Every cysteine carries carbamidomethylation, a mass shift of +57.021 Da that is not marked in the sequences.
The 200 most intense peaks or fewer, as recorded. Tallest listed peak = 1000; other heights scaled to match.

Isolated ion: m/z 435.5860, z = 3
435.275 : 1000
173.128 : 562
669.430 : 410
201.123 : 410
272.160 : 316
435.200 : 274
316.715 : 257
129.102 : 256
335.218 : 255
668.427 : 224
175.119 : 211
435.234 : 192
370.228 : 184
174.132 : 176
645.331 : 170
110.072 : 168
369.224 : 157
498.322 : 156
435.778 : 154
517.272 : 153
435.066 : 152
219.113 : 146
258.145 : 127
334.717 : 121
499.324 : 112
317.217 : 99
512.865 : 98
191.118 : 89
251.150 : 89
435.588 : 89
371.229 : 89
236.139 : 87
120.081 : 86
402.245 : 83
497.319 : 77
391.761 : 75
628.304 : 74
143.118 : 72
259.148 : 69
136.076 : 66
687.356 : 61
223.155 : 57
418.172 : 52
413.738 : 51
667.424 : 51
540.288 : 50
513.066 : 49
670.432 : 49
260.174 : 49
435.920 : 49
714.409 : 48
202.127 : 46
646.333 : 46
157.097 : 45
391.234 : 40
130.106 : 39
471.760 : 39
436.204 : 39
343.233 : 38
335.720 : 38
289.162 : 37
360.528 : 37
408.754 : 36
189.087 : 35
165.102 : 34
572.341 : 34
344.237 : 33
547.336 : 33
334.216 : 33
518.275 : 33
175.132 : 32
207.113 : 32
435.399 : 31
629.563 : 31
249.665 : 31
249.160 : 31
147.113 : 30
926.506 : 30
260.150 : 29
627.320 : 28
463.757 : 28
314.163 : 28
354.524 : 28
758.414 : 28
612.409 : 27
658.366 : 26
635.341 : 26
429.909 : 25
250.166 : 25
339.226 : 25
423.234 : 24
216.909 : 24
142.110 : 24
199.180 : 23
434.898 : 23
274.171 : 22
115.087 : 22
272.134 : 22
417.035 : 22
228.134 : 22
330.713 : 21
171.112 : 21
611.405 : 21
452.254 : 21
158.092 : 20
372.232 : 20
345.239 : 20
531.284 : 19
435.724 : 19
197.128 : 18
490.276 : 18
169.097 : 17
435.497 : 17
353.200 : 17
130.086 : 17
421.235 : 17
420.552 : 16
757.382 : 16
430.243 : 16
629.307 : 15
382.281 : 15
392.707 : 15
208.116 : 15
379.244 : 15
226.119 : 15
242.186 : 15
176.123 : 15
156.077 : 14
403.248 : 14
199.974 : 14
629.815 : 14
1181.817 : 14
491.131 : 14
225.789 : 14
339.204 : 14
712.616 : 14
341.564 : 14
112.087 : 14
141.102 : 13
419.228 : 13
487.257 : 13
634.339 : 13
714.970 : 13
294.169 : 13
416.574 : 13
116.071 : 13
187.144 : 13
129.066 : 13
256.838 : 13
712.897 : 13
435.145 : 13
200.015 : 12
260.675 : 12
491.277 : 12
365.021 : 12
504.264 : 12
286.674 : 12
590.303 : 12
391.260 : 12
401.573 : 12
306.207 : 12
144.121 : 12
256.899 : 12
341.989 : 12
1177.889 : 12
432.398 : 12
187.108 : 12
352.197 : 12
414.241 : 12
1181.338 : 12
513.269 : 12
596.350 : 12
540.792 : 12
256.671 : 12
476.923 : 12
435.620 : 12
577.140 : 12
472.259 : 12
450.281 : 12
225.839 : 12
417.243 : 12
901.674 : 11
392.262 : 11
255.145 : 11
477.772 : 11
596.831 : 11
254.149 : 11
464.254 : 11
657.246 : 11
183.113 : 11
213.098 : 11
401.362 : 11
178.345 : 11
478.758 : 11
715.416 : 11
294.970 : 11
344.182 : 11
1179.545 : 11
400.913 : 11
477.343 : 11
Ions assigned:
| m/z | ion |
|---|---|
| 175.119 | y1 |
| 289.162 | y2 |
| 402.245 | y3 |
| 517.272 | y4 |
| 645.331 | y5 |
| 758.414 | y6 |
| 926.506 | y8 |
| 463.757 | y8++ |
| 251.150 | b2 |
| 379.244 | b3 |
| 547.336 | b5 |
| 274.171 | b5++ |
| 330.713 | b6++ |
| 452.254 | b8++ |
| 158.092 | y1-NH3 |
| 272.134 | y2-NH3 |
| 627.320 | y5-H2O |
| 628.304 | y5-NH3 |
| 314.163 | y5-H2O++ |
| 223.155 | a2 |
| 429.909 | parent-NH3+++ |
| 435.588 | parent+++ |
| 110.072 | Imm-H |
| 112.087 | Imm-R-NH3 |
| 176.123 | y1 M+1 |
| 403.248 | y3 M+1 |
| 430.243 | parent-NH3+++ M+1 |
| 518.275 | y4 M+1 |
| 629.307 | y5-NH3 M+1 |
| 646.333 | y5 M+1 |
First choice: HLKPAIQDINR
Match confidence: high, 99%
Alternatives: -
Chemical formula: C57H97N19O16; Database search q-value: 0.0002; Protein match: assimilatory sulfite reductase (NADPH) (A0A0F7SFS4); Taxon: Phaffia rhodozyma; Observed mass: 1303.736 Da
Probable second peptide in the scan: SIGIKPPR, charge 2, m/z 434.27; its peaks: b2 201.123, b3 258.145, y3 369.224, b4 371.229, y4 497.319, b5 499.324, y6 667.424

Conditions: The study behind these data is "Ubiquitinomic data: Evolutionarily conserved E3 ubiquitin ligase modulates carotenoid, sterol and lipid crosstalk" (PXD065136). Biological source: Phaffia rhodozyma. The digestion used trypsin. Fragmentation by HCD; spectra measured on Q Exactive HF-X.